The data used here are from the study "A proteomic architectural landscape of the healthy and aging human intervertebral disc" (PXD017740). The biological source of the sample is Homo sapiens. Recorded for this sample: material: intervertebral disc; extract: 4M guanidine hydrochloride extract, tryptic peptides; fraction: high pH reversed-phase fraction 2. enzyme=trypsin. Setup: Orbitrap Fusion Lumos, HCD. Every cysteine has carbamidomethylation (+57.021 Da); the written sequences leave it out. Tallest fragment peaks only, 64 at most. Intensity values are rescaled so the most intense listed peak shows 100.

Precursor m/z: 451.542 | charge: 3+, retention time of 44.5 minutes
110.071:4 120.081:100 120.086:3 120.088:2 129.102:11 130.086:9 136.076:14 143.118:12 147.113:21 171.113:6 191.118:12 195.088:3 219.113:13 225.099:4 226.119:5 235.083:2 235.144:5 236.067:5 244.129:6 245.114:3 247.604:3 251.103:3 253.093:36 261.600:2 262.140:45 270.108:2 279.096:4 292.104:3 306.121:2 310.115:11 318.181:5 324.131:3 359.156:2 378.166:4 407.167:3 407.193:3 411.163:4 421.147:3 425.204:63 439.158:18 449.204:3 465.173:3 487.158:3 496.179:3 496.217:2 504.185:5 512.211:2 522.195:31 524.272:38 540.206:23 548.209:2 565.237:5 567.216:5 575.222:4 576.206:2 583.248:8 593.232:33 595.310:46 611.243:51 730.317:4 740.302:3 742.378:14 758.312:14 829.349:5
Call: DHGETAFAVYDK
How sure: 0.99
Modifications: none
Elemental formula: C60H85N15O21
Monoisotopic mass: 1351.6044 Da
Backbone bonds with an ion: 10 of 11
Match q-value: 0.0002
Taxon: Homo sapiens
Observed mass: 1351.604 Da
Explained peaks:
110.071 4 immonium H
120.081 100 immonium F
120.086 3 ?
120.088 2 ?
129.102 11 y1-18
130.086 9 y1-17
136.076 14 immonium Y
143.118 12 int. AV-28
147.113 21 y1
171.113 6 int. AV
191.118 12 int. AF-28
195.088 3 int. HG
219.113 13 int. AF
225.099 4 a2
226.119 5 ?
235.083 2 b2-18
235.144 5 ?
236.067 5 ?
244.129 6 y2-18
245.114 3 y2-17
247.604 3 ?
251.103 3 int. YD-28
253.093 36 b2
261.600 2 b5-18^2+
262.140 45 y2
270.108 2 ?
279.096 4 int. YD
292.104 3 b3-18
306.121 2 int. HGE-18
310.115 11 b3
318.181 5 int. FAV
324.131 3 int. HGE
359.156 2 int. GETA
378.166 4 int. VYD
407.167 3 ?
407.193 3 y3-18
411.163 4 a4
421.147 3 b4-18
425.204 63 y3
439.158 18 b4
449.204 3 int. ETAF
465.173 3 ?
487.158 3 ?
496.179 3 ?
496.217 2 ?
504.185 5 ?
512.211 2 a5
522.195 31 b5-18
524.272 38 y4
540.206 23 b5
548.209 2 ?
565.237 5 ?
567.216 5 ?
575.222 4 ?
576.206 2 ?
583.248 8 a6
593.232 33 b6-18
595.310 46 y5
611.243 51 b6
730.317 4 a7
740.302 3 b7-18
742.378 14 y6
758.312 14 b7
829.349 5 b8